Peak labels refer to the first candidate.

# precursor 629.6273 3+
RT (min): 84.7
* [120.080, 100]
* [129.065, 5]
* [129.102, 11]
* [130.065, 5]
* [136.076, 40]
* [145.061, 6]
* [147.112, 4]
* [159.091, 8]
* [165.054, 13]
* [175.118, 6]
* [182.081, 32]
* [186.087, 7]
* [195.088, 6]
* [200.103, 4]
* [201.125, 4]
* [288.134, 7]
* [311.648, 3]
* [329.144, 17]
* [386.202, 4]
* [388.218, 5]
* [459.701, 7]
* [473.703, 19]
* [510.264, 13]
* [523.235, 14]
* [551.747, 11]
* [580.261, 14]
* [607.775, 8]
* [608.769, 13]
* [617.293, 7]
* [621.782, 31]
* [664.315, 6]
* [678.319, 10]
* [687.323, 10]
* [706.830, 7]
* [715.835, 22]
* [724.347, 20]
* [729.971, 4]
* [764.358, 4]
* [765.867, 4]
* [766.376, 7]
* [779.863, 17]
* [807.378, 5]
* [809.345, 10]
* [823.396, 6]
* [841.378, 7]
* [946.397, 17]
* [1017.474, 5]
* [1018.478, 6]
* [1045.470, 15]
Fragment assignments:
- y1, 182.08
- b7, 809.35
- b8, 946.40
- b8^2, 473.70
- b9, 1045.47
- b9^2, 523.24
- b10^2, 551.75
- b11^2, 580.26
- b13^2, 687.32
- b14^2, 715.84
- b15^2, 779.86
- b12-18^2, 621.78
- b13-18^2, 678.32
- b14-18^2, 706.83
- a9, 1017.47
- int(GQ), 186.09
- F immonium, 120.08
- Y immonium, 136.08
- a9+i, 1018.48
Proposed sequence: DTDRFSSHVGGTLGQFY (99%)
Chemical formula: C83H119N23O28
Monoisotopic mass: 1885.8595 Da
Matched intensity: 64%
Protein match: Inter-alpha-trypsin inhibitor heavy chain H4 (ITIH4, Q14624)
Protein positions: 863-879
Species: Homo sapiens
Measured neutral mass: 1885.860 Da
Specificity: one end was not made by the enzyme

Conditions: The specimen is from Homo sapiens. Sample conditions: material: L-PRF conditioned medium; extract: conditioned medium, 3 kDa ultrafiltration. Peptides were produced with trypsin as the protease. The peptide ions were fragmented by HCD; the mass spectrometer was LTQ Orbitrap Elite.